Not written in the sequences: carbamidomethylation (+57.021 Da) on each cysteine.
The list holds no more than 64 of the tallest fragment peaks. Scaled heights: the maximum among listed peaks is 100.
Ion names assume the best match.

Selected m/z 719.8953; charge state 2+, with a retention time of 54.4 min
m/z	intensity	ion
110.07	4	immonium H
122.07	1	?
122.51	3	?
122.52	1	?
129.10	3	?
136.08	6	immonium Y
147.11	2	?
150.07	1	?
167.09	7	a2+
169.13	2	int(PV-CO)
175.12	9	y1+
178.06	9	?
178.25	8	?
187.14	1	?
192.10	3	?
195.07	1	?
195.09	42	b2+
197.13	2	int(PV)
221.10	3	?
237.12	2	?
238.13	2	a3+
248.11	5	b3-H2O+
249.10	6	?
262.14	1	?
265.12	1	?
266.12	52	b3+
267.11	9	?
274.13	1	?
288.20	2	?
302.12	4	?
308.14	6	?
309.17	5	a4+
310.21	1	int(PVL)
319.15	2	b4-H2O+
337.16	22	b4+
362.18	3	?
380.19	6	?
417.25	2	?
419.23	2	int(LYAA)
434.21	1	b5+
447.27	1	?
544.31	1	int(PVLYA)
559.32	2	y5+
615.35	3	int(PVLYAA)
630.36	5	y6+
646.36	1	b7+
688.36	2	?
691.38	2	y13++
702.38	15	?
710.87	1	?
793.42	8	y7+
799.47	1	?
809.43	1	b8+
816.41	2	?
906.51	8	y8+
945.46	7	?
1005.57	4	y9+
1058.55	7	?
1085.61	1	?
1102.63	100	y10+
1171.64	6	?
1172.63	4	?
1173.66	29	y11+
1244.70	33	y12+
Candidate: GHAAPVLYAALAER [confident]
Precursor mass error: +2.2 ppm; Bonds covered: 10 of 13; Precursor neutral mass: 1437.776 Da; Residues the ladder does not order: A10-E13

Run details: Derived from Moorella thermoacetica ATCC 39073. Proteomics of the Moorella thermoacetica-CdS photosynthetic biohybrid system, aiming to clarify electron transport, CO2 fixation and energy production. Conditions of this sample: strain: ATCC 39073. The digestion used trypsin. Instrument: Orbitrap Fusion Lumos (fragmentation by HCD).